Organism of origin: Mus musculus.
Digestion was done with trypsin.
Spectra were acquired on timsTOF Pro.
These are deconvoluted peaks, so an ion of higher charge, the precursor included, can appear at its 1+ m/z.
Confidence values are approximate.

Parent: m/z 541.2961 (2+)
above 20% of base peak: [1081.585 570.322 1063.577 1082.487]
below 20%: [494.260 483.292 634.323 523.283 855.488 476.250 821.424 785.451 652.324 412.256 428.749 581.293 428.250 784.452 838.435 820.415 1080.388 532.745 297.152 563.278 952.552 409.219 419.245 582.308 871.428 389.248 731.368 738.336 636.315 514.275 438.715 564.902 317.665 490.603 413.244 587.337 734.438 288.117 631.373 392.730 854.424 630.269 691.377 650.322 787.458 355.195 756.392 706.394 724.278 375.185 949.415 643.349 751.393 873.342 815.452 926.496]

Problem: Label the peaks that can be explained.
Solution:
y4	412.26
y5 +A	483.29
y6 +S	570.32
y7 +K(hib)	784.45
y7(2+)	392.73
y8 +A	855.49
y8(2+)	428.25
y9 +P	952.55
b8	838.44
y8-H2O(2+)	419.25
b4-H2O	494.26
b5-H2O	581.29
b6-H2O	652.32
b8-H2O	820.42
p	1081.59
y8(2+) 13C	428.75

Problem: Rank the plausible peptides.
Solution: EPAK(hib)SAPAPK (0.90)

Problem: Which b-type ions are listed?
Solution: b8.

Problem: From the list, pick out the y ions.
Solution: y4, y5, y6, y7, y8 and y9.

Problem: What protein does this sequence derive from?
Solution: Histone H2B type 1-C/E/G (H2bc4, Q6ZWY9), residues 3 to 12; the same sequence is also encoded elsewhere (other genes: 5).